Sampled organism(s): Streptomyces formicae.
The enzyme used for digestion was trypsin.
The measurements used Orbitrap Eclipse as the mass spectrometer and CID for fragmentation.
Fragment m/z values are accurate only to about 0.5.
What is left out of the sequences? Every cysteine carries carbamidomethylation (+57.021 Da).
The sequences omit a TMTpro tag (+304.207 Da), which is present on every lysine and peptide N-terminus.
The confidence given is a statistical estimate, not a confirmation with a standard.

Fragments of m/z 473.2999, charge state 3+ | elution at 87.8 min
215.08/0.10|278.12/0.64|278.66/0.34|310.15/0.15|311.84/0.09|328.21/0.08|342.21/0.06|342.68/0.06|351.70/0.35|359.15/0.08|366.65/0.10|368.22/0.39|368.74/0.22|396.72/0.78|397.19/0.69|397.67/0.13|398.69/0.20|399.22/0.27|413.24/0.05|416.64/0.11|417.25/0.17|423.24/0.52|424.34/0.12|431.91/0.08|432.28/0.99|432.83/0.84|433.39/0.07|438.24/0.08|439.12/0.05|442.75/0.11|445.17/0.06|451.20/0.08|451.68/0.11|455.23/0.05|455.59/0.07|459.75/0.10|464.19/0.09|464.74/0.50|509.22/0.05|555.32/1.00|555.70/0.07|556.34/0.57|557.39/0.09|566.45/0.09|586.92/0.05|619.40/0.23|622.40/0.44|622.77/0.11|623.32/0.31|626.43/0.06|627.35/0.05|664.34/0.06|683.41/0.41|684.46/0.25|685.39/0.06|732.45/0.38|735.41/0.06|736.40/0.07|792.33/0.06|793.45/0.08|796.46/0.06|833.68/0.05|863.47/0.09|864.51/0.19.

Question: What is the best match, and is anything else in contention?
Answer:
#1 GFILGAPVALR (99%)

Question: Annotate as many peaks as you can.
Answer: 359.15 = y3 +ALR; 555.32 = y5 +PV; 278.12 = y5^2+; 626.43 = y6 +A; 683.41 = y7 +G; 796.46 = y8 +L; 399.22 = y8^2+; 455.59 = y9^2+ +I; 509.22 = b2 +GF; 735.41 = b4 +IL; 792.33 = b5 +G; 396.72 = b5^2+; 863.47 = b6 +A; 432.28 = b6^2+; 622.77 = b10^2+; 423.24 = b6-H2O^2+

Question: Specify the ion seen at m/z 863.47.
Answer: That's b6 at m/z 863.47, in other words the first 6 residues (GFILGA), charge 1+.

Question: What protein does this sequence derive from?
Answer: Adenine phosphoribosyltransferase (apt, A0A291Q492), residues 67 to 77.